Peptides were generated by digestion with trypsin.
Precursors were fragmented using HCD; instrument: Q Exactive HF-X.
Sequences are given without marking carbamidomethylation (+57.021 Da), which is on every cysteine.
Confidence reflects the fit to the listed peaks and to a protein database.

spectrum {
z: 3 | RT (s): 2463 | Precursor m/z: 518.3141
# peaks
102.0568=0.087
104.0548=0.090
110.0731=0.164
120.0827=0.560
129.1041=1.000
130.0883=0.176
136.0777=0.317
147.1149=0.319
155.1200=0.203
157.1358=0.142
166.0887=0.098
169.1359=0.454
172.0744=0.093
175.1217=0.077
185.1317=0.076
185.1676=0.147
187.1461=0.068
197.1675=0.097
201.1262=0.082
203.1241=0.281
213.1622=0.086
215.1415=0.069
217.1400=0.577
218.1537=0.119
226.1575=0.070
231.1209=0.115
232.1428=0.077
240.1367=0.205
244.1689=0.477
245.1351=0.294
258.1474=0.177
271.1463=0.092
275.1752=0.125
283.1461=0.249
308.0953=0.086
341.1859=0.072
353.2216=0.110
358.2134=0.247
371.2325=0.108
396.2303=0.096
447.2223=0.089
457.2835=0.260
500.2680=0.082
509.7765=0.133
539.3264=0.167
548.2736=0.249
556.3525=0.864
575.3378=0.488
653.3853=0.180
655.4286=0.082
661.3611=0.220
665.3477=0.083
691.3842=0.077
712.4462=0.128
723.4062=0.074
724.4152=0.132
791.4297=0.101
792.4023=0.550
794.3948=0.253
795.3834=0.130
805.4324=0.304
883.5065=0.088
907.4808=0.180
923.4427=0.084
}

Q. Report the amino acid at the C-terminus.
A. K = lysine.

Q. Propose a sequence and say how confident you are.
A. EKISVIGNGVVVNPK [99%]

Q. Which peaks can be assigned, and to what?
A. 147.1149 (y1 +K), 244.1689 (y2 +P), 358.2134 (y3 +N), 457.2835 (y4 +V), 556.3525 (y5 +V), 655.4286 (y6 +V), 712.4462 (y7 +G), 883.5065 (y9 +GN), 258.1474 (b2 +EK), 371.2325 (b3 +I), 129.1041 (y1-H2O), 130.0883 (y1-NH3), 226.1575 (y2-H2O), 341.1859 (y3-NH3), 240.1367 (b2-H2O), 353.2216 (b3-H2O), 539.3264 (b5-H2O), 102.0568 (a1), 271.1463 (internal NGV)

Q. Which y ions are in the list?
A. y1, y2, y3, y4, y5, y6, y7 and y9.

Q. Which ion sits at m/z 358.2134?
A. The peak at m/z 358.2134 belongs to y3, i.e. the last 3 residues (NPK), charge 1+.

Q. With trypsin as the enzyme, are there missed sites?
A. 1 in total, after K2.

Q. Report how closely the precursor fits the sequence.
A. Theory gives m/z 518.3068; the error is then +14.2 ppm.